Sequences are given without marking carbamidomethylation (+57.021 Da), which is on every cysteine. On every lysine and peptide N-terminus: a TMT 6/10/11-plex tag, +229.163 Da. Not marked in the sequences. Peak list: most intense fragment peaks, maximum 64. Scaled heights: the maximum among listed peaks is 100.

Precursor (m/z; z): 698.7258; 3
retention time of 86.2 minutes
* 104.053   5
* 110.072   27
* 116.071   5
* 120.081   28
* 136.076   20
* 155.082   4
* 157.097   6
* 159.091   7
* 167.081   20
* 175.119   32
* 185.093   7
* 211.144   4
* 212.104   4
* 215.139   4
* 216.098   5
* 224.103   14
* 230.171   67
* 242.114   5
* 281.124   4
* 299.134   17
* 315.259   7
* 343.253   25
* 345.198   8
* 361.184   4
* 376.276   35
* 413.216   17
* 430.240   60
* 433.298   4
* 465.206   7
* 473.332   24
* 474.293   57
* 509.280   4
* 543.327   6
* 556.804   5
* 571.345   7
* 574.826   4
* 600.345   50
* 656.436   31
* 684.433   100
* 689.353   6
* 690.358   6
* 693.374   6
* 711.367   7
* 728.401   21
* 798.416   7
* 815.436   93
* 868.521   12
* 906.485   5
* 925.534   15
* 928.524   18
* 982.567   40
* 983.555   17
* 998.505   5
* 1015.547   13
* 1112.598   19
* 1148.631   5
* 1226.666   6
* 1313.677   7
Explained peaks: 175.119 [y1]; 430.240 [y4]; 543.327 [y5]; 600.345 [y6]; 728.401 [y7]; 815.436 [y8]; 928.524 [y9]; 1015.547 [y10]; 1112.598 [y11]; 556.804 [y11++]; 1226.666 [y13]; 1313.677 [y14]; 343.253 [b1]; 474.293 [b2]; 571.345 [b3]; 684.433 [b4]; 868.521 [b6]; 925.534 [b7]; 982.567 [b8]; 413.216 [y4-NH3]; 711.367 [y7-NH3]; 798.416 [y8-NH3]; 1148.631 [b10-H2O]; 315.259 [a1]; 656.436 [a4]; 155.082 [int. GP]; 157.097 [int. PS-CO]; 167.081 [int. PS-H2O]; 185.093 [int. PS]; 211.144 [int. PL]; 212.104 [int. GGP]; 216.098 [int. SQ]; 224.103 [int. PSG-H2O]; 242.114 [int. PSG]; 299.134 [int. PSGG]; 104.053 [immonium M]; 230.171 [intact tag]
Best hit: IMPLPSGGPSISQGLPASR (confidence 99%)
Molecular formula: C89[13C]4H157N24[15N]O27S
Calculated mass: 2093.1506 Da
Explained intensity: 78%
Bond coverage: 16 of 18
From protein: Nuclear receptor corepressor 1 (Ncor1, Q60974)
Protein positions: 1811-1829
Measured neutral mass: 2093.156 Da

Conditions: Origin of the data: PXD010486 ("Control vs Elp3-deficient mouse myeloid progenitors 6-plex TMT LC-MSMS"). The biological material was derived from Mus musculus. The study asks how loss of the tRNA-modifying Elongator subunit Elp3 changes the proteome of mouse bone marrow myeloid progenitors. Three pooled control (Elp3fl/fl) and three Elp3-deficient (Elp3fl/fl vav-iCre) samples were labelled with TMT 6-plex, combined and analysed together. The sample: material: bone marrow myeloid progenitor cells (Lineage- Sca1- Kit+); genotypes mixed: control (Elp3 floxed) and Elp3-deficient (Elp3 floxed vav-iCre), 3 each. Protein digestion was performed with trypsin. Spectrometer: Q Exactive.